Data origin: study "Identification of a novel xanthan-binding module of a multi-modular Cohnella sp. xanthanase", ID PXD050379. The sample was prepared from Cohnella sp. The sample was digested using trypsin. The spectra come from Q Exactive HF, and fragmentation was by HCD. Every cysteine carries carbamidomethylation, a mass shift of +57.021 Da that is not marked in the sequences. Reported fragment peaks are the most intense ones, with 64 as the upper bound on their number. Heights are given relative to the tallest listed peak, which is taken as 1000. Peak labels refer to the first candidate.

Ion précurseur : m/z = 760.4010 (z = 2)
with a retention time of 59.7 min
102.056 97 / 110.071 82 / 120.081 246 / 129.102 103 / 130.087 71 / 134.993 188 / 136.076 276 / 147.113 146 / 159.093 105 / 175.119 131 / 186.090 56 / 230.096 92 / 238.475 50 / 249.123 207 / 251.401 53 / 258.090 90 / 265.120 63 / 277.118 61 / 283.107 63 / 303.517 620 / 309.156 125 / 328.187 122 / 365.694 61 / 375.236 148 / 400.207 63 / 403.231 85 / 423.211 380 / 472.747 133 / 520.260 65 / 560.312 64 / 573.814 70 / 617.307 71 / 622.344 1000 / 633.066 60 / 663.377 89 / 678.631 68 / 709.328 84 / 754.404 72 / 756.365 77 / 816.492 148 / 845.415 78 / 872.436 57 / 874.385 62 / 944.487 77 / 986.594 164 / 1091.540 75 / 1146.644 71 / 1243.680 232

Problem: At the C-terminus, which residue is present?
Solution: Arginine [R].

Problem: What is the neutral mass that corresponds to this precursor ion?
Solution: 1518.787 Da. Working: subtract the proton mass 1.00728 from the m/z, then multiply by 2.

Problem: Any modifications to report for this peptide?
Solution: No, none.

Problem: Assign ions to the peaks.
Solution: 175.119 = y1; 375.236 = y3; 816.492 = y7; 986.594 = y9; 1146.644 = y10; 573.814 = y10(2+); 1243.680 = y11; 622.344 = y11(2+); 277.118 = b2; 249.123 = a2; 102.056 = imm(E); 120.081 = imm(F)

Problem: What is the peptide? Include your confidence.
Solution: FEPCGLSQLISLR, probability 99%

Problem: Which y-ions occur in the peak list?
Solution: y1, y3, y7, y9, y10 and y11.

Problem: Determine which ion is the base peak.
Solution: Ion: y11(2+). m/z: 622.344. Corresponds to the last 11 residues (PCGLSQLISLR), charge 2+.

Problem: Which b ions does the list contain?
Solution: b2.

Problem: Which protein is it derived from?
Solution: Glycogen synthase (glgA, A0ABT6TF46, Cohnella hashimotonis), residues 376 to 388.